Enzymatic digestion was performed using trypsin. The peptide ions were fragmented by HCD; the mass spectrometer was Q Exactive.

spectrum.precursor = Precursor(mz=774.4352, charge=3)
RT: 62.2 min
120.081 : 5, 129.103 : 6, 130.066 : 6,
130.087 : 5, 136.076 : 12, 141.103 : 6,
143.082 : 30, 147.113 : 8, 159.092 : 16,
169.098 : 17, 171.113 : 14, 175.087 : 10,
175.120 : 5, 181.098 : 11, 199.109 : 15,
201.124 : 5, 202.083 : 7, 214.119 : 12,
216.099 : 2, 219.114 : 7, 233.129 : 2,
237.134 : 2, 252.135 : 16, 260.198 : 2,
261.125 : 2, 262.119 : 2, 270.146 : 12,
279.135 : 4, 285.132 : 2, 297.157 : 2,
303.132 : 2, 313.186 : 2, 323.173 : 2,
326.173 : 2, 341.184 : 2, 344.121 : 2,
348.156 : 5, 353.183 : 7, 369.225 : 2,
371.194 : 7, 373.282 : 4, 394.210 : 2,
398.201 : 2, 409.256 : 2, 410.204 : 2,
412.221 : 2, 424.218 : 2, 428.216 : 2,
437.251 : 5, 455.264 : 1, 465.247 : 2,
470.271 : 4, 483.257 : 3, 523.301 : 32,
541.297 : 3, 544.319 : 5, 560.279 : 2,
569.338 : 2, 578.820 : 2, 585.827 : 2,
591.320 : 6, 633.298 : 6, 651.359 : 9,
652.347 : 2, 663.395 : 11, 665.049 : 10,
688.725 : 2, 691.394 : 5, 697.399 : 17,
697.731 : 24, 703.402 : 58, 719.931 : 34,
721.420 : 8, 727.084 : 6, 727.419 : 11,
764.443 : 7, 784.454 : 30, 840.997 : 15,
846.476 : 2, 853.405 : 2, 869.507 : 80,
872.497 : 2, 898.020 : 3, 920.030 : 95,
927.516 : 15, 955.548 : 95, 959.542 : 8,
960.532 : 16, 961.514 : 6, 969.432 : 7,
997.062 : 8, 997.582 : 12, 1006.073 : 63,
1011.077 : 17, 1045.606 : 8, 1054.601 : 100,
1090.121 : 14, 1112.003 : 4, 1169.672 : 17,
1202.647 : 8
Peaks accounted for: 1054.60 -> y20++; 920.03 -> y17++; 955.55 -> y18++; 869.51 -> y16++; 1006.07 -> y19++; 703.40 -> y20+++; 719.93 -> y13++; 143.08 -> b2+; 784.45 -> y14++; 1169.67 -> y11+; 169.10 -> int AP; 252.14 -> int APT-H2O; 841.00 -> y15++; 199.11 -> int PT; 1090.12 -> y21++; 171.11 -> int GI; 214.12 -> b3+; 270.15 -> int APT; 181.10 -> int PT-H2O; 663.40 -> y12++; 727.42 -> y21+++ iso1; 997.06 -> y19-H2O++; 202.08 -> int SGG; 371.19 -> int PTAT; 141.10 -> int AP-CO; 727.08 -> y21+++; 201.12 -> int IS; 175.12 -> y1+; 544.32 -> y4+; 541.30 -> int PTATGI; 483.26 -> b6+; 341.18 -> int AAPT; 394.21 -> b5-H2O+; 872.50 -> y8+; 428.22 -> int PTATG; 303.13 -> int SGGT; 465.25 -> b6-H2O+; 412.22 -> b5+; 216.10 -> int GGT; 455.26 -> a6+
Candidates: {"AAAPTATGIELRPISGGTLLQQR": "99%"}
Mass error: -1.1 ppm | Cleavages seen: 14 of 22 | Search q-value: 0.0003 | Order not fixed by the main ion series: P13-S15, G16-L19, L20-Q22